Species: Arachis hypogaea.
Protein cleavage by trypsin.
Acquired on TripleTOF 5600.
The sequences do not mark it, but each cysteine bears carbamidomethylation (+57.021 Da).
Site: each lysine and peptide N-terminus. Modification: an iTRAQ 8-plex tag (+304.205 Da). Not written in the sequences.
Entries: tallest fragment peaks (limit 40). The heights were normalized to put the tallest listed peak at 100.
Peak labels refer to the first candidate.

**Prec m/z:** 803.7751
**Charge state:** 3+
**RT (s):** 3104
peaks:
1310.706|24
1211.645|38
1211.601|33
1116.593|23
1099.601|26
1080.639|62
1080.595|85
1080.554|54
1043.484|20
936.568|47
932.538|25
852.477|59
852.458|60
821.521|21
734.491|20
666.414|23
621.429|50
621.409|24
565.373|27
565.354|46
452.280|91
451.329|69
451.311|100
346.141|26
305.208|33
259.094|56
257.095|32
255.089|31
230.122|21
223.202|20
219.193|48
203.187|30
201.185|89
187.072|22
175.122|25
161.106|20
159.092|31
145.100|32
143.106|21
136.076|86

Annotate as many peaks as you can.
451.311: y1 +K
936.568: y6
452.280: b1 +F
565.373: b2 +I
666.414: b3 +T
852.477: b5 +GE
1080.595: b7 +LD
1211.645: b8 +M
1310.706: b9 +V
346.141: DMV internal
136.076: Imm-Y

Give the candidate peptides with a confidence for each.
FITGELDMVYTSPSIK
Probability: 0.90
Next best: FITGELDMVYNSLGLK via the M+1 peak (0.05)
The evidence is split between these peptides.

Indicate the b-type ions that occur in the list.
b1, b2, b3, b5, b7, b8 and b9.

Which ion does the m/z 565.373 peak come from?
That peak, m/z 565.373, is b2: the first 2 residues (FI), charge 1+.